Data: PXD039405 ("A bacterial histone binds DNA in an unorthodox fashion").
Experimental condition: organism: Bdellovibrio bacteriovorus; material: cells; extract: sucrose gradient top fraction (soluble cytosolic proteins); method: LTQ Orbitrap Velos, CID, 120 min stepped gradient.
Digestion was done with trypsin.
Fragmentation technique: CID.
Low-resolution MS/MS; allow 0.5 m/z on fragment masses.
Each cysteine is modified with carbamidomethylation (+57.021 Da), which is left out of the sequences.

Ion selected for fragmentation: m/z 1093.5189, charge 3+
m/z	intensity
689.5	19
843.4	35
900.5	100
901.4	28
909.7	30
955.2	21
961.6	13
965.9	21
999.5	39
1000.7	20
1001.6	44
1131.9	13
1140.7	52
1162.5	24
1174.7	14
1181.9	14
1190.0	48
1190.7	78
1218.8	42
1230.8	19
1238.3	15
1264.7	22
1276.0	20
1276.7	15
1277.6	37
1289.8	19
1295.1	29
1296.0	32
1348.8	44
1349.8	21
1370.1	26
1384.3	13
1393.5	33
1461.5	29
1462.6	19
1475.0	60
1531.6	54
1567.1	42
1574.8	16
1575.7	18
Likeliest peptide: NAVILAHYYEDGDIQDIADYVGDSFYLAK
ID confidence: 99%
Molecular formula: C150H216N34O49
Theoretical neutral mass: 3277.5455 Da
Error: -3.3 ppm
Backbone bonds with an ion: 13 of 28
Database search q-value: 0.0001
Order not shown by the fragments: N1-E10, D11-I14, Q15-I17, S24-F25
Fragment matches: 843.4 is y7 | 900.5 is y8 | 901.4 is y8 13C | 909.7 is y16++ or b16++ | 965.9 is b17++ | 999.5 is y9 | 1000.7 is y9 13C | 1001.6 is b18++ | 1140.7 is b20++ | 1162.5 is y10 | 1174.7 is b10 | 1190.0 is b21++ | 1218.8 is b22++ | 1276.0 is b23++ | 1277.6 is y11 | 1348.8 is y12 | 1349.8 is y12 13C | 1384.3 is b25-H2O++ or y24++ | 1393.5 is b25++ | 1461.5 is b13 or y13 | 1475.0 is b26++ | 1531.6 is b27++ | 1567.1 is b28++ | 1574.8 is b14 | 1575.7 is b14 13C